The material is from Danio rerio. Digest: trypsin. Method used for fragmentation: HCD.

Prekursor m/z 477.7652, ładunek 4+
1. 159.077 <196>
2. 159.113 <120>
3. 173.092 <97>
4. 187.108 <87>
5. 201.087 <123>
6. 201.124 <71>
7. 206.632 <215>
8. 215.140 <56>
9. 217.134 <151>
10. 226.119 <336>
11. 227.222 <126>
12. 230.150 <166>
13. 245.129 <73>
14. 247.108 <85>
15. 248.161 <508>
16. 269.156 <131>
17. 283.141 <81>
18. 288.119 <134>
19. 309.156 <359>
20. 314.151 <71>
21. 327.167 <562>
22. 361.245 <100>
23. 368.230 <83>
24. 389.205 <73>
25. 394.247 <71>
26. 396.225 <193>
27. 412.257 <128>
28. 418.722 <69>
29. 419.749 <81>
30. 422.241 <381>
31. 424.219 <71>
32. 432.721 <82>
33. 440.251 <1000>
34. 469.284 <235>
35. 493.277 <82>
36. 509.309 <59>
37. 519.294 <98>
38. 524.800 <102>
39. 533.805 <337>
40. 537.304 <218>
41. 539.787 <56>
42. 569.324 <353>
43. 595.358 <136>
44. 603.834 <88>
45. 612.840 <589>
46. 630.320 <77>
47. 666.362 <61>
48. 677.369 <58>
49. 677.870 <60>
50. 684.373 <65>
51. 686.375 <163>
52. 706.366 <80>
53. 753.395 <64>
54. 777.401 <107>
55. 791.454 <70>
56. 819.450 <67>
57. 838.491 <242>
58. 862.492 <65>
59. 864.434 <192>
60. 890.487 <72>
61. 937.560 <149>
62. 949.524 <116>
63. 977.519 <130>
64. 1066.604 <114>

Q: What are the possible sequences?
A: PQTIPFSAEVSRPHITK
How sure: high, 99%
Alternative assignments: none

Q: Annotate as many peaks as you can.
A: {"159.08": "SA internal", "159.11": "VS-CO internal", "173.09": "AE-CO internal", "187.11": "VS internal", "201.09": "AE internal", "215.14": "TI internal", "217.13": "PF-CO internal", "226.12": "b2+", "230.15": "y2-H2O+", "245.13": "PF internal", "248.16": "y2+", "288.12": "SAE internal", "309.16": "b3-H2O+", "327.17": "b3+", "361.25": "y3+", "396.23": "y14++++", "412.26": "a4+", "419.75": "y7++", "422.24": "b4-H2O+", "440.25": "b4+", "469.28": "y8++", "509.31": "a5+", "519.29": "b5-H2O+", "524.80": "y9-H2O++", "533.81": "y9++", "537.30": "b5+", "569.32": "y10++", "595.36": "y5+", "603.83": "y11-H2O++", "612.84": "y11++", "666.36": "b6-H2O+", "677.37": "y12-H2O++", "677.87": "y12-H2O++ isotope", "684.37": "b6+", "686.38": "y12++", "753.40": "b7-H2O+", "838.49": "y7+", "937.56": "y8+", "1066.60": "y9+"}